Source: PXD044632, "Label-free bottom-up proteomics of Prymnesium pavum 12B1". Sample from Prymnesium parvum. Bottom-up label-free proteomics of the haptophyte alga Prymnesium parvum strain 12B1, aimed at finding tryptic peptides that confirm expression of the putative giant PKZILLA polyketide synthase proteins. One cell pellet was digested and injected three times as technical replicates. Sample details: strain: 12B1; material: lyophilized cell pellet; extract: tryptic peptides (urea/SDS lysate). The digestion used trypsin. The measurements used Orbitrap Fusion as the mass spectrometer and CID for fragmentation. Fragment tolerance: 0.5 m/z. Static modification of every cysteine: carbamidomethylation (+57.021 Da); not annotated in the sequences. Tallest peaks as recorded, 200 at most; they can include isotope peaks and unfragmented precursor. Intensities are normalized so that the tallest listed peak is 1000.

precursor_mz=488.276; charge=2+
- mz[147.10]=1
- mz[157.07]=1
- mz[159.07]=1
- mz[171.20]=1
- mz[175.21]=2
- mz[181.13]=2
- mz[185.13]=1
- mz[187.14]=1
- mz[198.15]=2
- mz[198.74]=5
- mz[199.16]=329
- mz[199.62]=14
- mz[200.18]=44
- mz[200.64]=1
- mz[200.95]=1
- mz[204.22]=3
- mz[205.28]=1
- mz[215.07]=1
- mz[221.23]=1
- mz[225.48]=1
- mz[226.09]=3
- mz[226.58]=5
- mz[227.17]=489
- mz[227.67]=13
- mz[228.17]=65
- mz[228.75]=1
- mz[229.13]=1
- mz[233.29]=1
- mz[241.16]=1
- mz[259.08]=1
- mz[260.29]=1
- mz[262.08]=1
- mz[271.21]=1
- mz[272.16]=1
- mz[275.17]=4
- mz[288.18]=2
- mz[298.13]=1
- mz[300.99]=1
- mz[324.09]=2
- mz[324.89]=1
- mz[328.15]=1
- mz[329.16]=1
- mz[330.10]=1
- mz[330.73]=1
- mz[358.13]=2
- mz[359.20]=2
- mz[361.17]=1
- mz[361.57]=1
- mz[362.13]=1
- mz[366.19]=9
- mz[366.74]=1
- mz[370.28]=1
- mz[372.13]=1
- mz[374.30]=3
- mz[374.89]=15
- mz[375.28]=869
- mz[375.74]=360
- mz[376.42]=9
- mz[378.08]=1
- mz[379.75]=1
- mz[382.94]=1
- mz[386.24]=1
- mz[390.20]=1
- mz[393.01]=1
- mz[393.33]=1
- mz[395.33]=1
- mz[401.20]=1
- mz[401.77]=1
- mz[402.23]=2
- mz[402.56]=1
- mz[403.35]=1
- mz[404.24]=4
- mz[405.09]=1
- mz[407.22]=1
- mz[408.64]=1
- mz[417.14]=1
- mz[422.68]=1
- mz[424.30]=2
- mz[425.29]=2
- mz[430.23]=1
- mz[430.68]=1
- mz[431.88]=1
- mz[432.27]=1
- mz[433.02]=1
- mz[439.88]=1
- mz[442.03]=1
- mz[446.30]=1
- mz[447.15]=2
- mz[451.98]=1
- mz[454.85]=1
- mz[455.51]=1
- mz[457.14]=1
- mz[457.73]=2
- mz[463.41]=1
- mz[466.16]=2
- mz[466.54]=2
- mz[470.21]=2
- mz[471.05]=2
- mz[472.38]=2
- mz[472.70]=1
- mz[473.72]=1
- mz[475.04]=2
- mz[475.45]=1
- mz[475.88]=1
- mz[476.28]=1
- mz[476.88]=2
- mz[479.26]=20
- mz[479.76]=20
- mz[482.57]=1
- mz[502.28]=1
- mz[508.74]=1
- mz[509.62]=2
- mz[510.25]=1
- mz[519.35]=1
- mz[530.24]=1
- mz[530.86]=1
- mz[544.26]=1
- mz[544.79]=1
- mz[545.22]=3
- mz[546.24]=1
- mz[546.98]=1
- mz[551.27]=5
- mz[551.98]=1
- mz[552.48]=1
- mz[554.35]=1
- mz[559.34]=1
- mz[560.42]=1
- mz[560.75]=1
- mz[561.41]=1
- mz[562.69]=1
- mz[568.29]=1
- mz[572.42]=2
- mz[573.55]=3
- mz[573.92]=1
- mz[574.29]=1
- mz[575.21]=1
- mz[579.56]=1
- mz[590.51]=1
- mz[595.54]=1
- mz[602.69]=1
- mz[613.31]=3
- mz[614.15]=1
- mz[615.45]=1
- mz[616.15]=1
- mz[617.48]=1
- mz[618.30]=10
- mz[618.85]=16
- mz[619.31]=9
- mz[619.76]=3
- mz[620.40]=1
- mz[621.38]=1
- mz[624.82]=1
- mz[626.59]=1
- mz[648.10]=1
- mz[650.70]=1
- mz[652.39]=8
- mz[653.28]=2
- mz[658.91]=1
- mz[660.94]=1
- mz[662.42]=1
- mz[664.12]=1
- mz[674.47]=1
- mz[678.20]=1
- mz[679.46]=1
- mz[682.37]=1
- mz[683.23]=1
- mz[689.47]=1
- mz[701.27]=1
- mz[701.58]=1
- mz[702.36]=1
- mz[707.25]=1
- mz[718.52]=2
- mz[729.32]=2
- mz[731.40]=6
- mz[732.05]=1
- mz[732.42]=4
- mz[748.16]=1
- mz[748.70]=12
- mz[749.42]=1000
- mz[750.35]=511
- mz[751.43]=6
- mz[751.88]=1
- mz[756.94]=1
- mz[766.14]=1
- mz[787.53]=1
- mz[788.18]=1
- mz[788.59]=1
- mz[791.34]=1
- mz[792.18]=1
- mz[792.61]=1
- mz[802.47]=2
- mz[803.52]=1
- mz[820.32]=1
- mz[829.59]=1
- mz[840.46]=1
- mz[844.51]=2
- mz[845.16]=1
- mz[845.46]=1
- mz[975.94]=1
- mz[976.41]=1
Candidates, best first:
1. LIPTFEAGK (low)
Measured neutral mass: 974.537 Da
Peak labels: 199.16 a2 | 227.17 b2 | 375.28 y7++ | 749.42 y7 | 750.35 y7 M+1